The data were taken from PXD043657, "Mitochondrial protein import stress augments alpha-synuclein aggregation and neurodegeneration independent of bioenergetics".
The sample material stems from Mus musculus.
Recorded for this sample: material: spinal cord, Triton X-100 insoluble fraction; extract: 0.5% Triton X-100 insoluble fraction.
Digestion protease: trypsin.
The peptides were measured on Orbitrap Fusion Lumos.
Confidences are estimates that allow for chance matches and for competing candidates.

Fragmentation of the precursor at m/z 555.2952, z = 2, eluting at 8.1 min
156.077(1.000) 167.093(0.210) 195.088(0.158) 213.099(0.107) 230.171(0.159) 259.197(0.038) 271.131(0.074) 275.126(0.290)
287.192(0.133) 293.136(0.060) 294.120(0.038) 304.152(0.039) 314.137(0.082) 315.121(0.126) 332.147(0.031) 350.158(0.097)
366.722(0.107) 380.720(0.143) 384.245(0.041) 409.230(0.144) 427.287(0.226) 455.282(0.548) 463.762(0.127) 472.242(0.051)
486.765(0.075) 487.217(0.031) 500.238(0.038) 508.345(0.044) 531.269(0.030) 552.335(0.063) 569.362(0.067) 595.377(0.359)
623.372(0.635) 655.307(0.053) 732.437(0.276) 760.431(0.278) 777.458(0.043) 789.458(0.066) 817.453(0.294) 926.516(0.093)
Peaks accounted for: 156.077 is y1 +H, 293.136 is y2 +H, 350.158 is y3 +G, 487.217 is y4 +H, 655.307 is y6 +PA, 287.192 is b1 +[+229.1629]-G, 384.245 is b2 +P, 455.282 is b3 +A, 552.335 is b4 +P, 623.372 is b5 +A, 760.431 is b6 +H, 380.720 is b6 2+, 817.453 is b7 +G, 409.230 is b7 2+, 275.126 is y2-H2O, 332.147 is y3-H2O, 259.197 is a1, 427.287 is a3, 595.377 is a5, 732.437 is a6, 789.458 is a7, 167.093 is int HG-CO, 195.088 is int HG, 500.238 is int PAHGH, 531.269 is int PAPAHG, 230.171 is whole tag
Suggested sequence: [+229.1629]-GPAPAHGHH
Match confidence: 99%
Modified residues: a TMT 6/10/11-plex tag on the N-terminus; Formula: C46[13C]4H73N16[15N]O12; Intensity explained: 83%; Cleavages seen: 8 of 8; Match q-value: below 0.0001; Taxon: Mus musculus; Neutral mass: 1108.576 Da